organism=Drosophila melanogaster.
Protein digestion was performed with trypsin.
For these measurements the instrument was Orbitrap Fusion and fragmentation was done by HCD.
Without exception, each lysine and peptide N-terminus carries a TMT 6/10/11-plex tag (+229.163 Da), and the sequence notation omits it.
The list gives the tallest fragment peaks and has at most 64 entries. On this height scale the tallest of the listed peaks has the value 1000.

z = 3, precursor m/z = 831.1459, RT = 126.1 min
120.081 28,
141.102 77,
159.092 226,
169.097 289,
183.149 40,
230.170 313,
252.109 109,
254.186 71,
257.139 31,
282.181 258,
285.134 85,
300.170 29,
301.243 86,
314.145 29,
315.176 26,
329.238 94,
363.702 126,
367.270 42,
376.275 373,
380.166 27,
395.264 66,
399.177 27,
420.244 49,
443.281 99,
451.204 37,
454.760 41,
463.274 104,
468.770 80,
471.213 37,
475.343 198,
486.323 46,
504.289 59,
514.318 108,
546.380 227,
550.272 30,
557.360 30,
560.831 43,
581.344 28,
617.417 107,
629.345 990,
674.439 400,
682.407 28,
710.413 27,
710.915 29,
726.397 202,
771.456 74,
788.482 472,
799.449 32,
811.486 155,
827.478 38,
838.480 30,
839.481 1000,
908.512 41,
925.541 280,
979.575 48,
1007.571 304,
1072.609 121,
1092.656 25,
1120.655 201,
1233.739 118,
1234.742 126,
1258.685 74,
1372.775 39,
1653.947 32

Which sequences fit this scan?
VNADPIPAIIWFHNGAAVK
Confidence in the match: 99%
Could also be: none in contention

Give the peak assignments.
ion	m/z
y1	376.275
y2	475.343
y3	546.380
y4	617.417
y5	674.439
y6	788.482
y7	925.541
y7(2+)	463.274
y8	1072.609
y9	1258.685
b1	329.238
b2	443.281
b3	514.318
b4	629.345
b5	726.397
b6	839.481
b8	1007.571
b9	1120.655
b10	1233.739
y6-17	771.456
y7-17	908.512
y7-17(2+)	454.760
a1	301.243
a3	486.323
a6	811.486
a8	979.575
a9	1092.656
int. PA-28	141.102
int. PA	169.097
int. HN	252.109
int. FH-28	257.139
int. IPA	282.181
int. FH	285.134
int. IW	300.170
int. NGAA	314.145
int. HNGA	380.166
int. IPAI	395.264
int. FHN	399.177
int. WFH	471.213
int. PAIIW	581.344
imm(F)	120.081
imm(W)	159.092
cleaved tag	230.170
b10 iso1	1234.742

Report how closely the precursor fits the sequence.
With a calculated m/z of 831.1457, the error comes to +0.2 ppm.